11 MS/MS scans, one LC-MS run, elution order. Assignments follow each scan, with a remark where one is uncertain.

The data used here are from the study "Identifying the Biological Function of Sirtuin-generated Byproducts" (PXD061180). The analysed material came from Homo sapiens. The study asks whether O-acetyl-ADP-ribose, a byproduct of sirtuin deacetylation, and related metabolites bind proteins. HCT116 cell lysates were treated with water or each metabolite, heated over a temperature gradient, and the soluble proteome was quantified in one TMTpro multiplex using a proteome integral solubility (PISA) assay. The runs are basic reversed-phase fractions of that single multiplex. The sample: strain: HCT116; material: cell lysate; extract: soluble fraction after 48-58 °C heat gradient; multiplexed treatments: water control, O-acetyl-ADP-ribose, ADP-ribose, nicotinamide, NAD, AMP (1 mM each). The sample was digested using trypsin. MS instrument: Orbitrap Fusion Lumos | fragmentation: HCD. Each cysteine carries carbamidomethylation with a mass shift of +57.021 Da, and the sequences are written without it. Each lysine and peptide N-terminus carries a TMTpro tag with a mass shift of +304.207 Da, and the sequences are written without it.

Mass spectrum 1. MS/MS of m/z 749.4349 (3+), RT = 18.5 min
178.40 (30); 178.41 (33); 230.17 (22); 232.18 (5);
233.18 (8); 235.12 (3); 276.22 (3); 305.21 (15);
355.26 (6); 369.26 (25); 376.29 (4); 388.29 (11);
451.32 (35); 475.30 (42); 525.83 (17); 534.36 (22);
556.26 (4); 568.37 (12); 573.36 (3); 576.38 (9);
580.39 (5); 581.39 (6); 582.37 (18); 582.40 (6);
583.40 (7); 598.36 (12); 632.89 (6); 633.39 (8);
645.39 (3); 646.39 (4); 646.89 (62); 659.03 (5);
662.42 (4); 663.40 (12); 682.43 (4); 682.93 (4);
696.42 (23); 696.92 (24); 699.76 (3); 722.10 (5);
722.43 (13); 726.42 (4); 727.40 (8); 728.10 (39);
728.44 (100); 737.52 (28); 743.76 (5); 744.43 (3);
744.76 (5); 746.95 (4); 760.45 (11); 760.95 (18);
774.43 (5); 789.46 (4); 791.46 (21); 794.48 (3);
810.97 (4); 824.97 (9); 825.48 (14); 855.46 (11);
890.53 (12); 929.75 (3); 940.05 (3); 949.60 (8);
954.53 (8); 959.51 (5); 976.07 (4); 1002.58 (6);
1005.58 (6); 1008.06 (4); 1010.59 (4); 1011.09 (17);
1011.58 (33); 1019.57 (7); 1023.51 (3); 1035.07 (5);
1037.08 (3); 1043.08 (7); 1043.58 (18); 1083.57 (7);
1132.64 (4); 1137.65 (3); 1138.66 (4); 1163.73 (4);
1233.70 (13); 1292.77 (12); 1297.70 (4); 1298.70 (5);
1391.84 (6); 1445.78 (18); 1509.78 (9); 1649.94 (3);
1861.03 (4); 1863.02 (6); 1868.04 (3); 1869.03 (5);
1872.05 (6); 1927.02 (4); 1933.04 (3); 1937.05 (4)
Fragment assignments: tag ion 305.21 | b1++ 369.26 | y1 451.32 | b3++ 475.30 | b4++ 525.83 | y2-CH4SO 534.36 | PDTIE internal 556.26 | b5-H2O++ 573.36 | b5++ 582.37 | y2 598.36 | b6++ 646.89 | y3-CH4SO 663.40 | b7++ 696.42 | b7++ M+1 696.92 | y3 727.40 | precursor-CH4SO+++ 728.10 | precursor-CH4SO+++ M+1 728.44 | b1 737.52 | precursor-NH3+++ 743.76 | b8++ 760.45 | b8++ M+1 760.95 | y4-CH4SO 791.46 | b9++ 824.97 | b9++ M+1 825.48 | y4 855.46 | y5-CH4SO 890.53 | b3 949.60 | y5 954.53 | y6-CH4SO 1019.57 | y6 1083.57 | b5 1163.73 | y8-CH4SO 1233.70 | b6 1292.77 | y8 1297.70 | y8 M+1 1298.70 | b7 1391.84 | y10-CH4SO 1445.78 | y10 1509.78
Peptide matches:
1. KPDTIEVQQ[Deamidated]M[Oxidation]K - 0.70
2. KPDTIEVQ[Deamidated]QM[Oxidation]K - 0.30
The peaks do not settle the modification site.

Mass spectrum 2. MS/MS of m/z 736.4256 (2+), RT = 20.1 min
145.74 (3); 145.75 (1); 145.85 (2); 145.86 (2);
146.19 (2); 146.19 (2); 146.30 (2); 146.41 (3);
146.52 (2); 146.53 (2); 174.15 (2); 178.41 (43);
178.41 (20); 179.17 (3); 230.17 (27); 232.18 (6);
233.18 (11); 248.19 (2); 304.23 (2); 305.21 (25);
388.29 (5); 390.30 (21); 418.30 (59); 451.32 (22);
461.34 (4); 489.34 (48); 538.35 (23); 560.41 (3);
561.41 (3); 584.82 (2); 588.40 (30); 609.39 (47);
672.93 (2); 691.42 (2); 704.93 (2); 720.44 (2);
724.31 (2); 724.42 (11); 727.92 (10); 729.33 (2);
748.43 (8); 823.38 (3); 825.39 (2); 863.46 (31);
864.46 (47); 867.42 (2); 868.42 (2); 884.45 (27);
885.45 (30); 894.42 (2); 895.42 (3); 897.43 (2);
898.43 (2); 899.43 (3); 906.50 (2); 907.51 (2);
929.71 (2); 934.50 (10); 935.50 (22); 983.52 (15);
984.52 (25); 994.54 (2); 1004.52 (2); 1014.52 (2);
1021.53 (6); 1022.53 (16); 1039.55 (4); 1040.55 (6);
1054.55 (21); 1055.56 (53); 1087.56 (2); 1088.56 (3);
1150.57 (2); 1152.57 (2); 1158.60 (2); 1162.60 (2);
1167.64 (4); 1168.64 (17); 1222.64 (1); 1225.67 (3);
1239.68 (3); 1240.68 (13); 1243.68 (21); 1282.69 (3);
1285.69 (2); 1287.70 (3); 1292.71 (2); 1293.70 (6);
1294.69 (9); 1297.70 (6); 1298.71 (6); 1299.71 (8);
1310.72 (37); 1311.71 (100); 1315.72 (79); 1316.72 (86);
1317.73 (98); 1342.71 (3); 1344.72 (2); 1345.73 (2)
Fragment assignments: tag ion 305.21 | a1 390.30 | b1 418.30 | y1 451.32 | a2 461.34 | b2 489.34 | y2 538.35 | a3 560.41 | b3 588.40 | y3 609.39 | a4 720.44 | y4 724.42 | b4 748.43 | b5 863.46 | y5-NH3 867.42 | y5-NH3 M+1 868.42 | y5 884.45 | y5 M+1 885.45 | a6 906.50 | b6 934.50 | y6 983.52 | b7 1021.53 | y7 1054.55
Peptide matches:
1. LAVCDASK - 0.99
Mods: only the fixed ones; Formula: C51[13C]14H112N12[15N]4O19S; Backbone bonds with an ion: 7 of 7; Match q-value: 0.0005

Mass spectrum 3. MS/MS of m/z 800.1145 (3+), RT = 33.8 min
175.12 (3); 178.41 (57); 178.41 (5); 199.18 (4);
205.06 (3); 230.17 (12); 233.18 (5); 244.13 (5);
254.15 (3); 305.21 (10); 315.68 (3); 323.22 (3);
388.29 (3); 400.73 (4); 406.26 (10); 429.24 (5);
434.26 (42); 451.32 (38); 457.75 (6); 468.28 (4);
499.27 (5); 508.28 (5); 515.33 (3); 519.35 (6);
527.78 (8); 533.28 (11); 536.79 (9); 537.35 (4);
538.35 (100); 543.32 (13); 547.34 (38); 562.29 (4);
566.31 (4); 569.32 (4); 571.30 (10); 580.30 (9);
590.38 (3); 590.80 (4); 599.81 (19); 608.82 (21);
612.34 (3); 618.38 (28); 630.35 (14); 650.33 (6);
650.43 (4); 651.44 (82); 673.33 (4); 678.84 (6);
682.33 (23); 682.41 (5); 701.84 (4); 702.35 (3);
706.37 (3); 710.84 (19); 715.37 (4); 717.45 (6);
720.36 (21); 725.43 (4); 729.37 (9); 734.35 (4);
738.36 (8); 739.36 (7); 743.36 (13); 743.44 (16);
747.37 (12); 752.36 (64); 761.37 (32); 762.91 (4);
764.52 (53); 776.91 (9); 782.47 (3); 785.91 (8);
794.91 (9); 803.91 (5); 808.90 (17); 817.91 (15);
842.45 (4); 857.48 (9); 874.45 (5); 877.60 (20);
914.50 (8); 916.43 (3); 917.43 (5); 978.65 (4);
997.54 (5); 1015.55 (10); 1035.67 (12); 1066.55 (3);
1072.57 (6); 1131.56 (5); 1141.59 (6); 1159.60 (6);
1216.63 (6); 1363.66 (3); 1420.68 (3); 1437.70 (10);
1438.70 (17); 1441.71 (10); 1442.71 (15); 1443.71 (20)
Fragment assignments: GM[Oxidation] internal 205.06 | tag ion 305.21 | b3++ 315.68 | b5++ 400.73 | b1 406.26 | b6++ 429.24 | y1 451.32 | b7++ 457.75 | b8-H2O++ 499.27 | b8++ 508.28 | a2 515.33 | b9-H2O++ 527.78 | b9++ 536.79 | y2 538.35 | b2 543.32 | b10-H2O++ 571.30 | b10++ 580.30 | b11-H2O++ 599.81 | b11++ 608.82 | b3-H2O 612.34 | b3 630.35 | y3 651.44 | b12-H2O++ 673.33 | b12++ 682.33 | b13-H2O++ 701.84 | b13++ 710.84 | b4-H2O 725.43 | b4 743.44 | b14-H2O++ 752.36 | b14++ 761.37 | y4 764.52 | b15-H2O++ 808.90 | b15++ 817.91 | b6 857.48 | b16++ 874.45 | y5 877.60 | b7 914.50 | y6 978.65 | b8-H2O 997.54 | b8 1015.55 | y7 1035.67 | b9 1072.57 | b10-H2O 1141.59 | b10 1159.60 | b11 1216.63 | b12 1363.66 | b13 1420.68
Peptide matches:
1. THSLGGGTGSGM[Oxidation]GTLLISK - 0.85
2. THSLGGGTGSGM[Oxidation]GTLLLSK - 0.15
The sequence fits with Ile and with Leu.
Mods: oxidation on M12; Formula: C90[13C]14H178N24[15N]4O33S; Backbone bonds with an ion: 18 of 18; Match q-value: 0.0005

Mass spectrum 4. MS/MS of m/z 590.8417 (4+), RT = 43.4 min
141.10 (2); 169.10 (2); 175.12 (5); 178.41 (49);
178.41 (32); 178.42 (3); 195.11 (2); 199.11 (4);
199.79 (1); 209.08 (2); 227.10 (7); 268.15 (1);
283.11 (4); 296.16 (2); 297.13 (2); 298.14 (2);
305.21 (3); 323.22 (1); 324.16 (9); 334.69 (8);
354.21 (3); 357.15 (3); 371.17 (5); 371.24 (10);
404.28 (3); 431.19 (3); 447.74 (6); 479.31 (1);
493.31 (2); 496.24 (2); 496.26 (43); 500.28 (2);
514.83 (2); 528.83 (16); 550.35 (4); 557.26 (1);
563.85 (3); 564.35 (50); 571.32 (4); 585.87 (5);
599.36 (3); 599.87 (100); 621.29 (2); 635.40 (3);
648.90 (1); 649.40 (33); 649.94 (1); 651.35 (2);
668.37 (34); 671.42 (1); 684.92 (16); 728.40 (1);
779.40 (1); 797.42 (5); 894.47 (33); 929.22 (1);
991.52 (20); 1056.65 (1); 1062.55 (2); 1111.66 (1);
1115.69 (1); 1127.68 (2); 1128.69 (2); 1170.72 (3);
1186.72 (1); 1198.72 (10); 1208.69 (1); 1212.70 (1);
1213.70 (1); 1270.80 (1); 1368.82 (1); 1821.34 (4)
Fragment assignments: AP-CO internal 141.10 | AP internal 169.10 | y1 175.12 | PP internal 195.11 | PE-CO internal 199.11 | PE internal 227.10 | EPA internal 298.14 | tag ion 305.21 | PPE internal 324.16 | y6++ 334.69 | y3-NH3 354.21 | y3 371.24 | b1 404.28 | y8++ 447.74 | b7++ 493.31 | y9++ 496.26 | y4 500.28 | b8++ 528.83 | b9++ 564.35 | y5 571.32 | b10++ 599.87 | PPEPAE internal 621.29 | b11++ 649.40 | y6-NH3 651.35 | y6 668.37 | b12++ 684.92 | y7-H2O 779.40 | y7 797.42 | y8 894.47 | y9 991.52 | b8 1056.65 | y10 1062.55 | b9 1127.68 | b9 M+1 1128.69 | a10 1170.72 | b10 1198.72 | b12 1368.82
Peptide matches:
1. VRPGSALAAAVAPPEPAEPVR picked at isotope +1 - 0.99
Mods: only the fixed ones; Formula: C99[13C]7H176N28[15N]2O30; Backbone bonds with an ion: 14 of 20; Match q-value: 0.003

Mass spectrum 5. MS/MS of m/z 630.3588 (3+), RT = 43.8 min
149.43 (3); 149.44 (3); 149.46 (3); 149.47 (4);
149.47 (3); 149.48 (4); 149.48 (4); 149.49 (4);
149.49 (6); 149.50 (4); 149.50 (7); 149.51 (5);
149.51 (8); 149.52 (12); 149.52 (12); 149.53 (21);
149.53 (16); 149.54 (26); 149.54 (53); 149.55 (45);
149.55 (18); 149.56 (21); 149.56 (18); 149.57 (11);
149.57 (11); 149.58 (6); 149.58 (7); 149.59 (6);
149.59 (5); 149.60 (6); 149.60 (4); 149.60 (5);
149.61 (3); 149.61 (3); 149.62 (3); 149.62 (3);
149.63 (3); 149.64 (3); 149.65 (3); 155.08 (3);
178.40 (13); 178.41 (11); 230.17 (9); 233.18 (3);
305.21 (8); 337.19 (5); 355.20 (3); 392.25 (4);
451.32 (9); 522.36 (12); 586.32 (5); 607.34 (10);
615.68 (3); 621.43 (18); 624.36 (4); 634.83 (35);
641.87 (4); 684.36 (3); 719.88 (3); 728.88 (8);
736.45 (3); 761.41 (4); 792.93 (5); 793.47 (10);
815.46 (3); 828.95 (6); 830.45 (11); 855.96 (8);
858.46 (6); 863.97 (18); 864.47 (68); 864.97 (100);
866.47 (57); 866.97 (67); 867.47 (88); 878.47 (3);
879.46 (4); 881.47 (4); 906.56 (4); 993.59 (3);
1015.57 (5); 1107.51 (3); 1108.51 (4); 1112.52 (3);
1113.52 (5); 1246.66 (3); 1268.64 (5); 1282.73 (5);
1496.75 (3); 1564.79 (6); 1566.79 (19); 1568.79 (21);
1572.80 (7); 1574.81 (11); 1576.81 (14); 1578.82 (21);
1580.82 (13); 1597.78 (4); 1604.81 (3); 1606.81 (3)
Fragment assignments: none made
Peptide matches: not identified

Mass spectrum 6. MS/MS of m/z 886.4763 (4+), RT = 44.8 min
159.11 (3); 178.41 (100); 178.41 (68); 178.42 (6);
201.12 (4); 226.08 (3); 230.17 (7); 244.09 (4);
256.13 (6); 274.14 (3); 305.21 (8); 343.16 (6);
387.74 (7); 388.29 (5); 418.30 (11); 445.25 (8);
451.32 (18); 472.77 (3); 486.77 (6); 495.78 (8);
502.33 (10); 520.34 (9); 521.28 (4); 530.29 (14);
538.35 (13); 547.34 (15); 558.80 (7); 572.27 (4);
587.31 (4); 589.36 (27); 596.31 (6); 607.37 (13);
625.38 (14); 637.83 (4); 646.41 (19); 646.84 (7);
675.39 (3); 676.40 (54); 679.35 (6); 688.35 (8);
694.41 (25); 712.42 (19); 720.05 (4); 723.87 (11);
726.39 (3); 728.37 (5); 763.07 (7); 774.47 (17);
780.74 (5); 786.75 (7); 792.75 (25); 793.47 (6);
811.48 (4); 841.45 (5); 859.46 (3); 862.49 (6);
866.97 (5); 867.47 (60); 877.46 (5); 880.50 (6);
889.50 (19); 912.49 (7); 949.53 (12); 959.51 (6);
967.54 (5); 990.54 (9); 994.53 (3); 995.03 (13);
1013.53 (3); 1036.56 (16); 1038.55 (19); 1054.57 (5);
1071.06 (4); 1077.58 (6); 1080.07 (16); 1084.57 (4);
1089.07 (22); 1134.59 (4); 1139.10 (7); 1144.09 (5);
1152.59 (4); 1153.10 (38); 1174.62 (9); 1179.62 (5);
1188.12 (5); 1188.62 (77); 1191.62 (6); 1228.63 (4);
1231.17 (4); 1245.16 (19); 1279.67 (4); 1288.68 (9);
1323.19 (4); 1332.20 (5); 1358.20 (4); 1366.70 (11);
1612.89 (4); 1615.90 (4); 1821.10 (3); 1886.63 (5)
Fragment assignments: none made
Peptide matches: no peptide assigned

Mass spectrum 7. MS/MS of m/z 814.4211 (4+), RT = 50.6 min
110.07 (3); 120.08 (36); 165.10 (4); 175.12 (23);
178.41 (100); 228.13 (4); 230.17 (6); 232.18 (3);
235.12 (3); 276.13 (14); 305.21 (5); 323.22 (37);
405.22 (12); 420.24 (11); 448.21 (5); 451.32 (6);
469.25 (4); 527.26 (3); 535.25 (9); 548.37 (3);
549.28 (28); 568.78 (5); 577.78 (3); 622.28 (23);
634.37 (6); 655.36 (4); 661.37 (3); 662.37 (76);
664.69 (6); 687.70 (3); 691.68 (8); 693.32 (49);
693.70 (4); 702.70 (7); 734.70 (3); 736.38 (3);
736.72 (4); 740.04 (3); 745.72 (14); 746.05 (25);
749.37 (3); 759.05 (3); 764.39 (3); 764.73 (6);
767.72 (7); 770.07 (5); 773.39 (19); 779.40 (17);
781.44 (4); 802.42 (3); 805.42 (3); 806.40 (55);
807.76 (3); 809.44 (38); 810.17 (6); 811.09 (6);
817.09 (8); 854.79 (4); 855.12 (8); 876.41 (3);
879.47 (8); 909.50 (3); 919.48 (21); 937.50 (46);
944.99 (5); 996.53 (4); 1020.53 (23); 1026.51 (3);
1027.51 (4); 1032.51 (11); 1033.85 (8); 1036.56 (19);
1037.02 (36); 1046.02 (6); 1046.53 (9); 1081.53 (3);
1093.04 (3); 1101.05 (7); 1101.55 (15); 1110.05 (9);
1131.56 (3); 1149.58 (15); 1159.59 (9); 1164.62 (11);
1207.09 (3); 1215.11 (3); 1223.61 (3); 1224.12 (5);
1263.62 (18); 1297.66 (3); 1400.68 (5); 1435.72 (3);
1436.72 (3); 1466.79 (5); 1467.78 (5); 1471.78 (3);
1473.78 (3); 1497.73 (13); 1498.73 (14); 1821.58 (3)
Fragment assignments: immonium F 120.08 | y1 175.12 | tag ion 305.21 | b1 420.24 | b2 549.28 | a3 634.37 | b3 662.37 | a4 781.44 | b4 809.44 | y9 1046.53 | b23-H2O++ 1436.72 | b10 1497.73 | b10 M+1 1498.73
Peptide matches:
1. DELFALEQSCAQVVLQAANERNVSTR picked at isotope +2 - 0.55
2. none of these - 0.45

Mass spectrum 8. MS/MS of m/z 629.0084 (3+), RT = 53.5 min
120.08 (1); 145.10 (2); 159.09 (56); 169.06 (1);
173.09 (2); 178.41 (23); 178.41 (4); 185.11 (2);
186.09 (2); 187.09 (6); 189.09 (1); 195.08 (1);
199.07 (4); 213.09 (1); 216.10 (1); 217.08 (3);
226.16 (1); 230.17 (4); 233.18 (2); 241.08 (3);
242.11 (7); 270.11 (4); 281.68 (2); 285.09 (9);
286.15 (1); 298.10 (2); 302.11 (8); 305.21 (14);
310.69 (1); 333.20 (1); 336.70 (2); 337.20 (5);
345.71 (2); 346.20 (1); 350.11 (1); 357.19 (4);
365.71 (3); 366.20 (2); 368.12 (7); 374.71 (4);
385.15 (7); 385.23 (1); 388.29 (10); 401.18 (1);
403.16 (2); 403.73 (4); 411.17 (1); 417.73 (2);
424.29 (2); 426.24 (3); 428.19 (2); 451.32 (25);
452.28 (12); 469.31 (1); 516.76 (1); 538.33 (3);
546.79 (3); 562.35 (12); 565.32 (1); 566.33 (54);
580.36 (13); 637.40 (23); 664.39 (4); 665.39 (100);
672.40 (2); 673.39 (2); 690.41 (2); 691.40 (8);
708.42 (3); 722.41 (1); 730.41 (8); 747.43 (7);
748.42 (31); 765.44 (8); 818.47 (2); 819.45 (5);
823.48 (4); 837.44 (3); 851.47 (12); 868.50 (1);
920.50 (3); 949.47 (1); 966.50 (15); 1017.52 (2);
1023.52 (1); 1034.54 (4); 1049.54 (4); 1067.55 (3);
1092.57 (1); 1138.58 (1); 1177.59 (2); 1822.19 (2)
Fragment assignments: immonium F 120.08 | TA-CO internal 145.10 | immonium W 159.09 | TA internal 173.09 | GQ internal 186.09 | DT-CO internal 189.09 | DT-H2O internal 199.07 | DT internal 217.08 | y1++ 226.16 | y2++ 281.68 | VW internal 286.15 | WD internal 302.11 | tag ion 305.21 | y3-H2O++ 336.70 | y3-NH3++ 337.20 | y3++ 345.71 | y4-NH3++ 365.71 | WDT-H2O internal 385.15 | VWD internal 401.18 | WDT internal 403.16 | a1 424.29 | y1 451.32 | b1 452.28 | a2 538.33 | y2 562.35 | b2 566.33 | a3 637.40 | b3 665.39 | y3-H2O 672.40 | y3-NH3 673.39 | y3 690.41 | y4-NH3 730.41 | y4 747.43 | y5 818.47 | a4 823.48 | b4 851.47 | b5-NH3 949.47 | b5 966.50 | y7-NH3 1017.52 | y7 1034.54 | b6-H2O 1049.54 | b6 1067.55 | b7 1138.58 | b8-H2O 1177.59
Peptide matches:
1. FNVWDTAGQE[Dehydrated]K - 0.40
2. FNVWDT[Dehydrated]AGQEK - 0.20
3. none of these - 0.40
The peaks do not settle the modification site.

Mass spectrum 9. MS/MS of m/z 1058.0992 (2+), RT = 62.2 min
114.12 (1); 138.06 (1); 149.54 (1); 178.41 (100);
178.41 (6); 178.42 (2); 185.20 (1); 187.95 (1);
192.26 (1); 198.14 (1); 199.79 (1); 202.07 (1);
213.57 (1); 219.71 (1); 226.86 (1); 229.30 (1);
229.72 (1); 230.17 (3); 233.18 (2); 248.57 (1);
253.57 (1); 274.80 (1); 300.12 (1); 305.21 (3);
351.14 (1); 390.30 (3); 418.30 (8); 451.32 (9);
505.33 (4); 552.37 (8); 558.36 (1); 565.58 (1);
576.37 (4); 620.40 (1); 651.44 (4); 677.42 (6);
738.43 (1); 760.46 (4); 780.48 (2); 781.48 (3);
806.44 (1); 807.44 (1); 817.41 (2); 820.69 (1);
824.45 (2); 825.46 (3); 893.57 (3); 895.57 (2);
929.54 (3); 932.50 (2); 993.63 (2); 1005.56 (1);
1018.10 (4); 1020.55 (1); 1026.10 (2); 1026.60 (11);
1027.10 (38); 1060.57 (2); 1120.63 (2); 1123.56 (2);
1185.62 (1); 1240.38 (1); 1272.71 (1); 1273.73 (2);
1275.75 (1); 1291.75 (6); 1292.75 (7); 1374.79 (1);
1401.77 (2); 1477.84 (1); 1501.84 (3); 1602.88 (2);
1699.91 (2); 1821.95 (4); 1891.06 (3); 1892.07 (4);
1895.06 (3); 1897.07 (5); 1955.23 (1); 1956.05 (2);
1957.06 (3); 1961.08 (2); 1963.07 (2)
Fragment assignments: tag ion 305.21 | a1 390.30 | b1 418.30 | y1 451.32 | b2 505.33 | y2 552.37 | b3-H2O 558.36 | b3 576.37 | y3 651.44 | b4 677.42 | b5-CH4SO 760.46 | y4 780.48 | b5-H2O 806.44 | b5 824.45 | y5 893.57 | precursor-CH4SO++ 1026.10 | b8 1123.56 | y9-H2O 1273.73 | y9 1291.75 | y9 M+1 1292.75 | y10-CH4SO 1374.79
Peptide matches:
1. LSATM[Oxidation]PSDVLEVTK - 0.99
Mods: oxidation on M5; Formula: C80[13C]14H161N17[15N]4O30S; Backbone bonds with an ion: 11 of 13; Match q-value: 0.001

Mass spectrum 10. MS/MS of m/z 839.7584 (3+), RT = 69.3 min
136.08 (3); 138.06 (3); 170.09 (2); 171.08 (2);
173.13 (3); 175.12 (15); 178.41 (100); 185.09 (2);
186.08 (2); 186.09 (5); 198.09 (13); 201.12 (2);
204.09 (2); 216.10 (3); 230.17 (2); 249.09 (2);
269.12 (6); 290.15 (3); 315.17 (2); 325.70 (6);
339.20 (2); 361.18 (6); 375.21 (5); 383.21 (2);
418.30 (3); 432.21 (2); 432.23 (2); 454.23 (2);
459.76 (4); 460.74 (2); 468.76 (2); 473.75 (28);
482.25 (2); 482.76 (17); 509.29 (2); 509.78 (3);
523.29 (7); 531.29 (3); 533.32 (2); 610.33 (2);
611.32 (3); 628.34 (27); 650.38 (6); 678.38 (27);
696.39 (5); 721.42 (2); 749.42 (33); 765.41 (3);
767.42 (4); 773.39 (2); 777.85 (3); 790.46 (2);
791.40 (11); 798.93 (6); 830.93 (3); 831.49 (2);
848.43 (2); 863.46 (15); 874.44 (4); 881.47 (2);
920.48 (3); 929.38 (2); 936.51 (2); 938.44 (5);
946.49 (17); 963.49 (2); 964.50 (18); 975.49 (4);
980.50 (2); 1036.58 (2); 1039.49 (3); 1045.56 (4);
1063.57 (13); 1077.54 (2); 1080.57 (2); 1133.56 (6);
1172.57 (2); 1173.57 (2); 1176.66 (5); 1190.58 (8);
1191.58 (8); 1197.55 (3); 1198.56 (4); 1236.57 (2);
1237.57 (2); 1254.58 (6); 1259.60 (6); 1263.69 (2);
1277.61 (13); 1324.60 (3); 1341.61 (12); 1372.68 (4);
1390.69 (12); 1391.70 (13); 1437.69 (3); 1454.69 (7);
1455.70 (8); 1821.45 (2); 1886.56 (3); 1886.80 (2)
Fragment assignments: none made
Peptide matches: no reliable match

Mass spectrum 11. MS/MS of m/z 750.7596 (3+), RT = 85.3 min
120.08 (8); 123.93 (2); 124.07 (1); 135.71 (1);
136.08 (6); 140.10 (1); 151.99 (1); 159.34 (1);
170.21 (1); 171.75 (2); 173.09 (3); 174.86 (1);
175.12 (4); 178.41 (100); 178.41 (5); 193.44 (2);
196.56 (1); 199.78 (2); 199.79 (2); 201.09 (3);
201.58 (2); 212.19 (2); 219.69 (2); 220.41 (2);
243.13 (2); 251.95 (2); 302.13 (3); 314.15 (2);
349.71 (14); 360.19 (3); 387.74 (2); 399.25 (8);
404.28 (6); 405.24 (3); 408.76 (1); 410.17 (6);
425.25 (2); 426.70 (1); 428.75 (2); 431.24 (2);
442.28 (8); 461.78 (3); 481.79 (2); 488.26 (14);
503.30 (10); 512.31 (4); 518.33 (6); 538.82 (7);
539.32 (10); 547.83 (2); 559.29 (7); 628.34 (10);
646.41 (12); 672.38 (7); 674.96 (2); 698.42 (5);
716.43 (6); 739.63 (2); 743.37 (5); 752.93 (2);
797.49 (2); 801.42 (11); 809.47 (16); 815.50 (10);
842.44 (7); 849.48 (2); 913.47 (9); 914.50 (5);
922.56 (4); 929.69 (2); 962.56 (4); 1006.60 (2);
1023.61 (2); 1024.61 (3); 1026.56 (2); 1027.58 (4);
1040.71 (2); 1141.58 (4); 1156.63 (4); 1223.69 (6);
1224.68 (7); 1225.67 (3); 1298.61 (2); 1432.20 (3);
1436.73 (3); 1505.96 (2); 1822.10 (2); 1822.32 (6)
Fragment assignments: immonium Y 136.08 | y1 175.12 | TAE internal 302.13 | AGNA internal 314.15 | b1 404.28 | y4 431.24 | y5 488.26 | y6 559.29 | b3 646.41 | y7 672.38 | y8 801.42 | b4 809.47 | y9 914.50 | b5 922.56 | b6 1023.61 | y10 1027.58 | y11 1156.63 | b8 1223.69 | b8 M+1 1224.68
Peptide matches:
1. VLEYLTAEILELAGNAAR - 0.99
Mods: only the fixed ones; Formula: C95[13C]7H169N23[15N]2O31; Backbone bonds with an ion: 14 of 17; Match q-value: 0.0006